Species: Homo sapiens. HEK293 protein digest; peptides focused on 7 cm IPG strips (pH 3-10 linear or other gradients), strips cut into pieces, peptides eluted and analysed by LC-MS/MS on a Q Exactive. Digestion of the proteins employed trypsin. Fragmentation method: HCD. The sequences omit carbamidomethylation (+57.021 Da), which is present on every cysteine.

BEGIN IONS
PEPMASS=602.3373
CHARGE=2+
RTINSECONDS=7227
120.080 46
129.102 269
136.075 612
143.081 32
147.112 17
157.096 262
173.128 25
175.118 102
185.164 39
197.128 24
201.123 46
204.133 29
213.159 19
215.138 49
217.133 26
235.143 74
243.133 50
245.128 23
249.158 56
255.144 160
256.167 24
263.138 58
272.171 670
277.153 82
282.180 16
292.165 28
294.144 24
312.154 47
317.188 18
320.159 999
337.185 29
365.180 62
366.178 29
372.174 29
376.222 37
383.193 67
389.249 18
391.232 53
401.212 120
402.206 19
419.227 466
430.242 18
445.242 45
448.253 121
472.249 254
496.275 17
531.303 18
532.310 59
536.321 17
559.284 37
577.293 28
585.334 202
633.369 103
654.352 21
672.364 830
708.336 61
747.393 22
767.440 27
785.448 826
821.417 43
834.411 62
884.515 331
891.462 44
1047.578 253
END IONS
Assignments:
- a1, 129.102
- immonium Y, 136.075
- b1, 157.096
- internal IS-CO, 173.128
- y1, 175.118
- internal VI-CO, 185.164
- internal IS, 201.123
- internal VI, 213.159
- internal YV-CO, 235.143
- y2-NH3, 255.144
- internal YV, 263.138
- y2, 272.171
- a2, 292.165
- b2, 320.159
- internal YVI, 376.222
- a3, 391.232
- y3, 401.212
- b3, 419.227
- y4, 472.249
- b4, 532.310
- y5, 585.334
- y6-H2O, 654.352
- y6, 672.364
- y7-H2O, 767.440
- y7, 785.448
- y8, 884.515
- y9, 1047.578
Top candidate: (carb)-IYVISLAEPR 0.99
Modifications: carbamylation on the N-terminus | Formula: C55H90N14O16 | Theoretical neutral mass: 1202.6659 Da | Mass error: -4.9 ppm | Share of listed intensity explained: 83% | Neutral mass: 1202.660 Da | Order taken from the database: none